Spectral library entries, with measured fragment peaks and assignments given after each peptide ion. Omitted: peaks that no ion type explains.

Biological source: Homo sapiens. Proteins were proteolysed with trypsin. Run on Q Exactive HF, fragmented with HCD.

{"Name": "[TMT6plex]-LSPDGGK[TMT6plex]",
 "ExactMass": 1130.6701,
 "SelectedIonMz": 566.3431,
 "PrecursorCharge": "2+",
 "msms": {"230.170": [100, "intact tag"], "300.119": [2, "internal-SPD"], "315.259": [20, "a1"], "343.254": [25, "b1"], "376.276": [14, "y1"], "402.291": [7, "a2"], "412.275": [2, "b2-H2O"], "430.286": [21, "b2"], "433.297": [4, "y2"], "490.318": [41, "y3"], "605.345": [6, "y4"], "642.366": [17, "b4"], "702.398": [24, "y5"], "756.408": [3, "b6"], "789.430": [18, "y6"]}}
ID confidence: 0.95

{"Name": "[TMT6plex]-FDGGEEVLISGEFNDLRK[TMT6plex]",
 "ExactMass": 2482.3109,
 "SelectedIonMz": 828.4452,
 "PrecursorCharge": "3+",
 "msms": {"120.081": [16, "imm(F)"], "230.170": [100, "intact tag"], "323.234": [17, "y3(2+)"], "349.244": [6, "a1"], "376.276": [45, "y1"], "377.239": [12, "b1"], "492.266": [20, "b2"], "511.303": [5, "y6(2+)"], "549.287": [6, "b3"], "606.308": [6, "b4"], "645.461": [14, "y3"], "707.356": [5, "a5"], "735.351": [17, "b5"], "810.471": [17, "y12(2+)"], "836.398": [7, "a6"], "864.393": [40, "b6"], "963.462": [23, "b7"], "1076.546": [13, "b8"], "1294.698": [14, "y9"], "1407.776": [6, "y10"]}}
ID confidence: 0.99

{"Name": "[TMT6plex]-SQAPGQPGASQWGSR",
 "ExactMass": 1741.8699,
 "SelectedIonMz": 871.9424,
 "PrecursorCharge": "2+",
 "msms": {"112.087": [4, "imm(R-NH3)"], "155.081": [10, "internal-PG"], "158.092": [7, "y1-NH3"], "159.092": [11, "imm(W)"], "175.119": [14, "y1"], "216.098": [6, "internal-SQ"], "226.119": [8, "internal-QP"], "230.170": [57, "intact tag"], "283.140": [14, "internal-PGQ"], "289.207": [15, "a1"], "302.146": [4, "y3-NH3"], "313.150": [5, "internal-PGAS"], "317.202": [44, "b1"], "319.172": [7, "y3"], "417.266": [31, "a2"], "427.250": [14, "b2-H2O"], "441.209": [9, "internal-PGASQ"], "445.261": [100, "b2"], "488.225": [7, "y4-NH3"], "488.303": [44, "a3"], "505.252": [10, "y4"], "516.298": [65, "b3"], "613.350": [4, "b4"], "627.289": [5, "internal-PGASQW"], "670.372": [13, "b5"], "720.342": [6, "y6"], "770.436": [17, "a6"], "798.430": [40, "b6"], "848.400": [5, "y8"], "927.443": [4, "y9-H2O"], "928.427": [13, "y9-NH3"], "945.453": [54, "y9"], "1056.484": [4, "y10-NH3"], "1130.534": [11, "y11"], "1209.576": [7, "y12-H2O"], "1210.563": [7, "y12-NH3"], "1227.586": [65, "y12"], "1280.616": [4, "y13-H2O"], "1298.623": [16, "y13"], "1409.656": [5, "y14-NH3"], "1426.683": [5, "y14"]}}
ID confidence: 0.99